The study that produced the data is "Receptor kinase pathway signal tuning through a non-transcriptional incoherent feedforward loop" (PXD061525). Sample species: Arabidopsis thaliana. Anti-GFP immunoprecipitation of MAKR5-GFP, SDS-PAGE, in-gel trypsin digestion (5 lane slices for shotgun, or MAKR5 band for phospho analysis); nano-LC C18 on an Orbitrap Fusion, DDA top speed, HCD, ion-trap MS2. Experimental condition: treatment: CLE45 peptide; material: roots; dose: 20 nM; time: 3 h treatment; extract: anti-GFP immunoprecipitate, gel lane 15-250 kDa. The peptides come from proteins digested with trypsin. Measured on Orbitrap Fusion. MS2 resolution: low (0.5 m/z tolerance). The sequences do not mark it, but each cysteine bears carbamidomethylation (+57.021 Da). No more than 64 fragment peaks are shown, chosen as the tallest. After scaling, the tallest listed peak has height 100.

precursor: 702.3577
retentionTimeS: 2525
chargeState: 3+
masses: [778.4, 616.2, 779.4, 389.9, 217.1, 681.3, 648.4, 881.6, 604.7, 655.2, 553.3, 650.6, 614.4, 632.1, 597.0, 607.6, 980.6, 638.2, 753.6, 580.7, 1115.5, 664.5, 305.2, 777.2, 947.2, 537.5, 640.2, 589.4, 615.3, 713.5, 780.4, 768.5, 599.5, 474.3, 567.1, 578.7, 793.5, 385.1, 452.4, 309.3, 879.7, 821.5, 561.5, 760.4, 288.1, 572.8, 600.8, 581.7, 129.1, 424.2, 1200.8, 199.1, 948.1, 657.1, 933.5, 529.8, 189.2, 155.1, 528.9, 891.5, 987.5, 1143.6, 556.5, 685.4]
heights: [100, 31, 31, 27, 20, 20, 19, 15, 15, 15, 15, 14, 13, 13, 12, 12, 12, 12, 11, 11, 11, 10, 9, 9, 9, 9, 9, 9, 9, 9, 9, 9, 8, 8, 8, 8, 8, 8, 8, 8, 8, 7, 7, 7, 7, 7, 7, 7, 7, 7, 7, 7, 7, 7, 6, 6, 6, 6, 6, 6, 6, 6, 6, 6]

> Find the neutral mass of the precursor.
Multiplying (m/z − 1.00728) by 3 gives a neutral mass of 2104.051 Da.

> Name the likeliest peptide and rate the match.
#1 SEMPAVKNEELVPGATFTGK (0.99)

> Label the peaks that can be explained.
129.1 is y1-H2O, 189.2 is a2, 199.1 is b2-H2O, 217.1 is b2, 288.1 is y3-NH3, 305.2 is y3, 389.9 is y8++, 553.3 is y5, 616.2 is y12-H2O++ or y12-NH3++, 664.5 is b12++, 681.3 is y7, 760.4 is y8-H2O, 777.2 is b15++, 778.4 is y8, 779.4 is y8 isotope, 879.7 is y17++, 1115.5 is b10

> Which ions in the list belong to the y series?
y3, y5, y7, y8 and y17.

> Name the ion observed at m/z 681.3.
Ion: y7. m/z: 681.3. Corresponds to the last 7 residues (GATFTGK), charge 1+.